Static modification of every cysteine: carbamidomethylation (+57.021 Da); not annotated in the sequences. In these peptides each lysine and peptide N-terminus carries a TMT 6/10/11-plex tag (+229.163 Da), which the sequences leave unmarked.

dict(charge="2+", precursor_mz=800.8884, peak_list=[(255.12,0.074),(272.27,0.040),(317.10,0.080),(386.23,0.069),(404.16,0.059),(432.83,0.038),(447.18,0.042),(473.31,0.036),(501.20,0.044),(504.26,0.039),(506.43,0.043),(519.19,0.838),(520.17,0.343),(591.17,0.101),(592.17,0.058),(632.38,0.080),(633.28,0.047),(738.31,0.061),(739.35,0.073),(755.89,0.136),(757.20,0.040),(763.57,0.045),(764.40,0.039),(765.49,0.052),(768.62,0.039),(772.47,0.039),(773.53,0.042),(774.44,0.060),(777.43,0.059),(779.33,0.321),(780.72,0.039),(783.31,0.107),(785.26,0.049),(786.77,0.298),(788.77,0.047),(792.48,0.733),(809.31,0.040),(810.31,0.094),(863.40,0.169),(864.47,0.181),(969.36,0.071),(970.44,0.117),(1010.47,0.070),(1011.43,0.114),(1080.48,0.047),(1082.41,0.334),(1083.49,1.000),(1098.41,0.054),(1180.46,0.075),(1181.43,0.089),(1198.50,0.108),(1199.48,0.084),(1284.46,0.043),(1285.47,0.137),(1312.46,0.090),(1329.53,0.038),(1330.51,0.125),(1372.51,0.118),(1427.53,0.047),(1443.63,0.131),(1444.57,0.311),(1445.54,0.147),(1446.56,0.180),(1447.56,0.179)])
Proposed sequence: SSDLCAFSTMPR, probability 0.99
Modified residues: only the fixed ones
Elemental formula: C64[13C]4H110N17[15N]O22S2
Theoretical neutral mass: 1599.7588 Da
Error: +2.1 ppm
Matched intensity: 33%
Cleavages seen: 10 of 11
Observed mass: 1599.762 Da
Order not shown by the fragments: P11-R12
Annotated peaks:
- 255.12: y(2)-NH3
- 272.27: y(2)
- 317.10: b(1)
- 404.16: b(2)
- 501.20: b(3)-H2O
- 504.26: y(4)
- 519.19: b(3)
- 520.17: b(3) isotope
- 591.17: y(5)
- 632.38: b(4)
- 738.31: y(6)
- 774.44: b(5)-H2O
- 809.31: y(7)
- 863.40: b(6)
- 969.36: y(8)
- 1010.47: b(7)
- 1082.41: y(9)
- 1198.50: b(9)
- 1199.48: b(9) isotope
- 1284.46: y(11)
- 1329.53: b(10)

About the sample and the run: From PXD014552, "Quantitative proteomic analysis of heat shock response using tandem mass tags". The analysed material came from Saccharomyces cerevisiae. Sample details: run type: fraction series; method: TMT 2-plex, multinotch SPS-MS3, Orbitrap Fusion; fraction: super-fraction 1. Low-resolution MS/MS; allow 0.5 m/z on fragment masses.